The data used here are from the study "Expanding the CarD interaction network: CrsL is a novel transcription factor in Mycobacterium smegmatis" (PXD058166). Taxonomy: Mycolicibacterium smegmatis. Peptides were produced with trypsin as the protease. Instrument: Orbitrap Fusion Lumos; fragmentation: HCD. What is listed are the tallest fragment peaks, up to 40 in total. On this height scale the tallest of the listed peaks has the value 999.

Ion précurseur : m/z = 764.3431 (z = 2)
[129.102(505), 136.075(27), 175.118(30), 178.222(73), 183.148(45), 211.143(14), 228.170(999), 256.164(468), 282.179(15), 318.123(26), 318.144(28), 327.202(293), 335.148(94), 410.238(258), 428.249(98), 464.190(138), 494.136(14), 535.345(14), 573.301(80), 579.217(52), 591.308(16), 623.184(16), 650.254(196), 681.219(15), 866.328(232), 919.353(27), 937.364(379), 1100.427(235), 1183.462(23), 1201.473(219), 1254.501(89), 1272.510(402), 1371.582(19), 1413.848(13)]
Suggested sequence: [Carbamidomethyl]-VVATYATDADEC[Carbamidomethyl]R (confidence 80%)
Explained peaks:
[129.102(505) a1, 136.075(27) immonium Y, 175.118(30) y1, 178.222(73) none, 183.148(45) none, 211.143(14) none, 228.170(999) a2, 256.164(468) b2, 282.179(15) none, 318.123(26) y2-NH3, 318.144(28) none, 327.202(293) b3, 335.148(94) y2, 410.238(258) b4-H2O, 428.249(98) b4, 464.190(138) y3, 494.136(14) none, 535.345(14) none, 573.301(80) b5-H2O, 579.217(52) y4, 591.308(16) b5, 623.184(16) none, 650.254(196) y5, 681.219(15) none, 866.328(232) y7, 919.353(27) y8-H2O, 937.364(379) y8, 1100.427(235) y9, 1183.462(23) y10-H2O, 1201.473(219) y10, 1254.501(89) y11-H2O, 1272.510(402) y11, 1371.582(19) y12, 1413.848(13) none]